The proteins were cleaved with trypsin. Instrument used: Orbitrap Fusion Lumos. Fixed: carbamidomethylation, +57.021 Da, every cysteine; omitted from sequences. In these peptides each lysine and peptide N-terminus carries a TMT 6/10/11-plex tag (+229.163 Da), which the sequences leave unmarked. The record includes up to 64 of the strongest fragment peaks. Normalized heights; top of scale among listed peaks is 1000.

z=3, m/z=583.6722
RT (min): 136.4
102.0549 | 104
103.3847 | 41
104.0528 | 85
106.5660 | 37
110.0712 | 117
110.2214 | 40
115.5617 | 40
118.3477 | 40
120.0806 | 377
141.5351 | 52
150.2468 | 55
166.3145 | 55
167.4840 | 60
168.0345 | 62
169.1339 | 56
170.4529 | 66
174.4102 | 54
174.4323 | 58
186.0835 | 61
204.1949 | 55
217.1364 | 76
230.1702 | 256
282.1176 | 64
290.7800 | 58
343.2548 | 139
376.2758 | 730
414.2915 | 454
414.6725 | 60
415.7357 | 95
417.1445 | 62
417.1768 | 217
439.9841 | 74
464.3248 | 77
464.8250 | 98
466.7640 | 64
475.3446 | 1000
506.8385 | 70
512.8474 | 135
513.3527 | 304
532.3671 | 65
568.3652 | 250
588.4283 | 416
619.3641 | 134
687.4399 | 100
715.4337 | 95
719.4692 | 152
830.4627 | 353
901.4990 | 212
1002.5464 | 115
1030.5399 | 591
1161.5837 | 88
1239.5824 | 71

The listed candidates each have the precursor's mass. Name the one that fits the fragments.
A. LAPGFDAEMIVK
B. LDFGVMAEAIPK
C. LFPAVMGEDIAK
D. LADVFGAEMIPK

Answer: A
Per candidate, the matched b and y ions number 12 for A, 2 for B, 2 for C and 3 for D.

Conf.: high
Peak identities:
376.2758 y1
475.3446 y2
588.4283 y3
719.4692 y4
343.2548 b1
414.2915 b2
568.3652 b4
715.4337 b5
830.4627 b6
901.4990 b7
1030.5399 b8
1161.5837 b9
687.4399 a5
1002.5464 a8
417.1768 internal-PGFD
102.0549 Imm-E
104.0528 Imm-M
120.0806 Imm-F
230.1702 whole tag